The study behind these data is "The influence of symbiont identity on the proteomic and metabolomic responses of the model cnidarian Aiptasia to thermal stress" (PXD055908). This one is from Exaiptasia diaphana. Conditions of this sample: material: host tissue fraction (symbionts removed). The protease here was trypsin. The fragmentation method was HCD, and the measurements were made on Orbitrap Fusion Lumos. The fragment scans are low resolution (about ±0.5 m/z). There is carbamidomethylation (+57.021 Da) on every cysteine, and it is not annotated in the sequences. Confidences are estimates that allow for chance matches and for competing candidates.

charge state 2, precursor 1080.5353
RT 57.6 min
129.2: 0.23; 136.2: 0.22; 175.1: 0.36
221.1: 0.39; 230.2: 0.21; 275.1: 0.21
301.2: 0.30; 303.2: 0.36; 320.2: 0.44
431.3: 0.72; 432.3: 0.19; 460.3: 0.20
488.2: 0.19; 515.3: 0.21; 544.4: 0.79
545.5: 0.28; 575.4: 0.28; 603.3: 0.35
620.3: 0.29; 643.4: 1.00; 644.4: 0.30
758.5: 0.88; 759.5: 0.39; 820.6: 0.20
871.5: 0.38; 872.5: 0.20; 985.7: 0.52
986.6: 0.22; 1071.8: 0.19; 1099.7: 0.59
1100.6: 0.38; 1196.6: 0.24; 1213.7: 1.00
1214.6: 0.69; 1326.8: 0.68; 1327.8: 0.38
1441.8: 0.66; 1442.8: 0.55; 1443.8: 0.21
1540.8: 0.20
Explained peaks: 175.1 -> y1; 303.2 -> y2; 431.3 -> y3; 544.4 -> y4; 643.4 -> y5; 758.5 -> y6; 871.5 -> y7; 985.7 -> y8; 1099.7 -> y9; 1213.7 -> y10; 1326.8 -> y11; 1441.8 -> y12; 1540.8 -> y13; 221.1 -> b2; 320.2 -> b3; 620.3 -> b6; 1196.6 -> y10-NH3; 488.2 -> b5-NH3; 603.3 -> b6-NH3; 1071.8 -> precursor-H2O²⁺; 432.3 -> y3+i; 545.5 -> y4+i; 644.4 -> y5+i; 759.5 -> y6+i; 872.5 -> y7+i; 986.6 -> y8+i; 1100.6 -> y9+i; 1214.6 -> y10+i; 1327.8 -> y11+i; 1442.8 -> y12+i
Putative IDs: {"YGVANDVDLNNNIDVLQQR": "firm, 99%"}
Modifications: none | Formula: C91H146N28O33 | Calculated mass: 2159.0607 Da | Error: -2.2 ppm | Matched intensity: 86% | Cleavages seen: 15 of 18 | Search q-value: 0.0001 | Protein's organism: Exaiptasia diaphana | Observed mass: 2159.056 Da | Residues whose order the peaks leave open: Y1-G2, A4-D6